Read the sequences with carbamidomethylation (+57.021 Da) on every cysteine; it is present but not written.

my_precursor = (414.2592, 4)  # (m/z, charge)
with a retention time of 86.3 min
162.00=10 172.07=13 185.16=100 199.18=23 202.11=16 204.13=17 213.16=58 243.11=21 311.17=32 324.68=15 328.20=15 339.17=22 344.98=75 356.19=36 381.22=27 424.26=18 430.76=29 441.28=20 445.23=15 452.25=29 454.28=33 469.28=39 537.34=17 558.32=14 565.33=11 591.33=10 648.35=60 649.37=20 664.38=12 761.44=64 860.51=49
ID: LLGNAIVIVLGHHLGK [probable, 90%]
Mods: none | Elemental formula: C77H132N22O18 | Theoretical neutral mass: 1653.0090 Da | Precursor error: -0.8 ppm | Share of listed intensity explained: 71% | Bonds covered: 7 of 15 | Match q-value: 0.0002 | Precursor neutral mass: 1653.008 Da | Order taken from the database: L1-A5, I6-I8, H13-L14, G15-K16
Explained peaks: 172.07 internal GN, 185.16 internal IV-CO, 199.18 a2+, 204.13 y2+, 213.16 internal IV, 243.11 internal GNA, 324.68 y6++, 356.19 internal LGNA, 381.22 y7++, 430.76 y8++, 441.28 a5+, 452.25 b5-NH3+, 454.28 y4+, 469.28 b5+, 565.33 b6-NH3+, 591.33 y5+, 648.35 y6+, 761.44 y7+, 860.51 y8+

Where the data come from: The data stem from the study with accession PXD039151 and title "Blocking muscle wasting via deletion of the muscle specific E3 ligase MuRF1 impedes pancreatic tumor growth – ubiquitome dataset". Derived from Mus musculus. Conditions of this sample: material: tibialis anterior muscle (pooled); extract: diGly (K-ε-GG) ubiquitin remnant peptide enrichment. The digestion used trypsin. MS instrument: Orbitrap Fusion Lumos | fragmentation: HCD.